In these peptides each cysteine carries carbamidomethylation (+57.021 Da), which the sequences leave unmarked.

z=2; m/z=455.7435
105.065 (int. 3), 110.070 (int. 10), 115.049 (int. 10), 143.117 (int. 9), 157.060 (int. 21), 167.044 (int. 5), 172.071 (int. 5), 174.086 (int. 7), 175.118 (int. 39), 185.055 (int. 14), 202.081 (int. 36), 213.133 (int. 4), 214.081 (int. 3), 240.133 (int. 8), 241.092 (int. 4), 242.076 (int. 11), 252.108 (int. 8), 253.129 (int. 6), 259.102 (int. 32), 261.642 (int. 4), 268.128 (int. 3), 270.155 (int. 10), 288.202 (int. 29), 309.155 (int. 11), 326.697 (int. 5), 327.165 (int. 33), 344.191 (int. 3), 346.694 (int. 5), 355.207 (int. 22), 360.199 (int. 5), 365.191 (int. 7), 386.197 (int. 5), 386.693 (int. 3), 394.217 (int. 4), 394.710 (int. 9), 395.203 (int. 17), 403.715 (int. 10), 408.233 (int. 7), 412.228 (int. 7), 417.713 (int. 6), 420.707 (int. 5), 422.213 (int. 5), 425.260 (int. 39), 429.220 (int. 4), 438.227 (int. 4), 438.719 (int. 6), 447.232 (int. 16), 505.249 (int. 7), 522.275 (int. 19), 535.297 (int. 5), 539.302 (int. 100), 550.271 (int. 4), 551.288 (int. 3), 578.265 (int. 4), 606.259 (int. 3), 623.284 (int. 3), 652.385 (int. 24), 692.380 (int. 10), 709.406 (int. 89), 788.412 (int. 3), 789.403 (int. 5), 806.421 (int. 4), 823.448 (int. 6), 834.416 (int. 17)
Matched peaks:
ion	m/z
y1	175.12
y2	288.20
y3	425.26
y4	539.30
y4²⁺	270.16
y5	652.39
y5²⁺	326.70
y6	709.41
y6²⁺	355.21
y7	823.45
y7²⁺	412.23
b2	202.08
b3	259.10
b6	623.28
y3-NH3	408.23
y4-NH3	522.28
y4-NH3²⁺	261.64
y6-NH3	692.38
y6-NH3²⁺	346.69
y7-NH3	806.42
y7-NH3²⁺	403.72
b2-NH3	185.06
b3-H2O	241.09
b3-NH3	242.08
b6-NH3	606.26
a2	174.09
precursor-NH3²⁺	447.23
NG internal	172.07
NH internal	252.11
LNH internal	365.19
GLNH internal	422.21
imm H	110.07
Potential peptides:
- SNGLNHIR, high, 99%
Modifications: none
Theoretical neutral mass: 909.4781 Da
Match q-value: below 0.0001
Source protein: Proline-specific endopeptidase (Fjoh_2556, A5FGU1)
Residues whose order the peaks leave open: none

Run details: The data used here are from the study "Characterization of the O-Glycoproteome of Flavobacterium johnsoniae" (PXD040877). Biological source: Flavobacterium johnsoniae UW101. The protease here was trypsin. Which instrument? Orbitrap Fusion Lumos.